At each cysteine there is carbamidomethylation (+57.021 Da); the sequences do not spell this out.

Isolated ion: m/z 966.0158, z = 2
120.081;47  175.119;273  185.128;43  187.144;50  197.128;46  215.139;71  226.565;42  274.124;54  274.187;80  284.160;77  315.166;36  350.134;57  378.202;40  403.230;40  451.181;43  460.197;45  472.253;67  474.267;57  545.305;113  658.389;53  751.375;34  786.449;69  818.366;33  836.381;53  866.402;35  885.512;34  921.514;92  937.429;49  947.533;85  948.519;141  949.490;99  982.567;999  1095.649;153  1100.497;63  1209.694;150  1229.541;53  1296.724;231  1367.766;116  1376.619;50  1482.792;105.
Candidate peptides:
1. ITSFDASNLPVQIAAEVR (99%)
Mods: none | Error: +0.5 ppm | Share of listed intensity explained: 76% | Cleavages seen: 15 of 17 | Source protein: 3-oxoacyl-[acyl-carrier-protein] synthase 2 (Ferpe_0891, H9UBW0) | Precursor neutral mass: 1930.017 Da | Order not fixed by the main ion series: I1-T2, S3-F4
Peaks accounted for: 982.567 -> y9 | 175.119 -> y1 | 1296.724 -> y12 | 1095.649 -> y10 | 1209.694 -> y11 | 1367.766 -> y13 | 545.305 -> y5 | 1482.792 -> y14 | 274.187 -> y2 | 284.160 -> b3-H2O | 215.139 -> b2 | 786.449 -> y7 | 350.134 -> internal SFD | 474.267 -> y4 | 836.381 -> b8 | 658.389 -> y6 | 187.144 -> a2 | 120.081 -> immonium F | 197.128 -> b2-H2O | 185.128 -> internal IA | 451.181 -> internal TSFD | 403.230 -> y3 | 315.166 -> internal SNL | 885.512 -> y8 | 818.366 -> b8-H2O

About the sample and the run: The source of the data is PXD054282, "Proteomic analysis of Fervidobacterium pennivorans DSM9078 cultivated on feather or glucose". Material from Fervidobacterium pennivorans DSM 9078 was analysed. Recorded for this sample: strain: DSM 9078; genome: CP003260. The digestion used trypsin. Mass spectrometer used: Orbitrap Exploris 480.